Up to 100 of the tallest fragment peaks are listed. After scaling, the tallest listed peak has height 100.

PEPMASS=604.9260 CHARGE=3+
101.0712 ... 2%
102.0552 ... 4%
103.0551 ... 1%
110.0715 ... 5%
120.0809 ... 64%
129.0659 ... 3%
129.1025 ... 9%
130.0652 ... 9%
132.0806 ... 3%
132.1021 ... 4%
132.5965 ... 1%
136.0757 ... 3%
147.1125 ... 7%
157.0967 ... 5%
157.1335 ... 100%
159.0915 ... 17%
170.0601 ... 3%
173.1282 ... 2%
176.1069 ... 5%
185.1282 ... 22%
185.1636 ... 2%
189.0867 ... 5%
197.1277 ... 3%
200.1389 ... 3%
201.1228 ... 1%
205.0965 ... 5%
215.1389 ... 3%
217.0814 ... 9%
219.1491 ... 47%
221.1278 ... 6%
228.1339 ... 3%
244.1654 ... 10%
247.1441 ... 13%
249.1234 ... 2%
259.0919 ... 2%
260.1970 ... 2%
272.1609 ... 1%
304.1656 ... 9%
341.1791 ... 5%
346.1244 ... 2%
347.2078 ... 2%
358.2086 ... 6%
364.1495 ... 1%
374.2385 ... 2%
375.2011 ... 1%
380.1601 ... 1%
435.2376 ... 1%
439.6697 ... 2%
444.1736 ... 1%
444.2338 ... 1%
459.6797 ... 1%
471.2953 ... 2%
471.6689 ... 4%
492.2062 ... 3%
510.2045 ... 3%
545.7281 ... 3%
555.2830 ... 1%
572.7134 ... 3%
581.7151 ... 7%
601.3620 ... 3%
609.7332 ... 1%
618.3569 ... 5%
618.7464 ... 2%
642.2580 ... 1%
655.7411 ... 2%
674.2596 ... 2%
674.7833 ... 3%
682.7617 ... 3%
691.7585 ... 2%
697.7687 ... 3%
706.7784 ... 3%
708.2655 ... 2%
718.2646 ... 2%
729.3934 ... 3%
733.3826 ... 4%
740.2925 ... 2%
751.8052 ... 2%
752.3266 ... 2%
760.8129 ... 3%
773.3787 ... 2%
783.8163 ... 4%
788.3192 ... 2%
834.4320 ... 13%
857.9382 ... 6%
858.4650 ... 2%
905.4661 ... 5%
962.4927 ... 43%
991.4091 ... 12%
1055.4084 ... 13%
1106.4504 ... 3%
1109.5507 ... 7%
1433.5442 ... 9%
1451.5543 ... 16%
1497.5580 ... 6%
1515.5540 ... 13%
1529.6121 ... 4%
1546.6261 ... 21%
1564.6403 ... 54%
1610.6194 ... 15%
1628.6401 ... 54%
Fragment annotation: nothing assigned
Leading candidate: no peptide assigned
Measured neutral mass: 1811.756 Da

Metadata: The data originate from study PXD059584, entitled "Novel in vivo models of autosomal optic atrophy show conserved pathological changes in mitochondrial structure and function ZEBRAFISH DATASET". Species sampled: Danio rerio. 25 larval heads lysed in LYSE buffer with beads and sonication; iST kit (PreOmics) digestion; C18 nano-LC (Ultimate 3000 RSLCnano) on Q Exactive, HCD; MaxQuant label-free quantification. Experimental condition: material: larval heads. Enzyme used for proteolysis: trypsin. Instrument for these spectra: Q Exactive. The peak lists were processed by MaxQuant, which moves fragments of known charge to their 1+ m/z.